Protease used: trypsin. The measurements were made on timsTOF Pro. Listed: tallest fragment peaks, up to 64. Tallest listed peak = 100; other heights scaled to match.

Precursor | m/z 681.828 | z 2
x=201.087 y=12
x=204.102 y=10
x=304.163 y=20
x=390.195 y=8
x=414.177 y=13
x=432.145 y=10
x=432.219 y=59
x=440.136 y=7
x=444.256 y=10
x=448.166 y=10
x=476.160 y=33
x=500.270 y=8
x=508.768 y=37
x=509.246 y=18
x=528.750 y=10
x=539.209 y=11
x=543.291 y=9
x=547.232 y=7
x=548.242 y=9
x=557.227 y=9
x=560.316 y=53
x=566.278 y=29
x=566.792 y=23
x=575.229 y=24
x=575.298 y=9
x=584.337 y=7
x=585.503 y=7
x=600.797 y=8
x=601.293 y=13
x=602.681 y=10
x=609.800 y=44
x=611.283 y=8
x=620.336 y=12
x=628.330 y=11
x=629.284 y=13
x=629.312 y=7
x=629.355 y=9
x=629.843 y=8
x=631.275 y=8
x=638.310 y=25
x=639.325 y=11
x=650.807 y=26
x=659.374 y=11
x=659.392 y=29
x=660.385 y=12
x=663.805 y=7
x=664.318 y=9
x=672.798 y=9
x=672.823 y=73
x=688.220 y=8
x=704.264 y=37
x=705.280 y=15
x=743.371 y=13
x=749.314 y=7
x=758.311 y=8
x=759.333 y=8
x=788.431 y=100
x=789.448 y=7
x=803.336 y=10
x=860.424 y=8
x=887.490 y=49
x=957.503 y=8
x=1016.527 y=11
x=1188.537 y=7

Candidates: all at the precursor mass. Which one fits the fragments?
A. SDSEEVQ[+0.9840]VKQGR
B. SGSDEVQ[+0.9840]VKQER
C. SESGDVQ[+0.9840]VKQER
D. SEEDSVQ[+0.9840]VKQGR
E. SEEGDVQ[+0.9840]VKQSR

SGSDEVQ[+0.9840]VKQER, labeled B.

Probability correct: 0.99
Assigned peaks: y2 at 304.163, y3 at 432.219, y7++ at 444.256, a5 at 448.166, b5 at 476.160, y8++ at 508.768, y4-NH3 at 543.291, a6 at 547.232, b6-H2O at 557.227, y4 at 560.316, y9++ at 566.278, b6 at 575.229, y10-H2O++ at 600.797, y10-NH3++ at 601.293, y10++ at 609.800, y11-H2O++ at 629.312, y11++ at 638.310, y5 at 659.392, parent-H2O++ at 672.823, b7 at 704.264, y6 at 788.431, b8 at 803.336, y7 at 887.490, y8 at 1016.527, b11 at 1188.537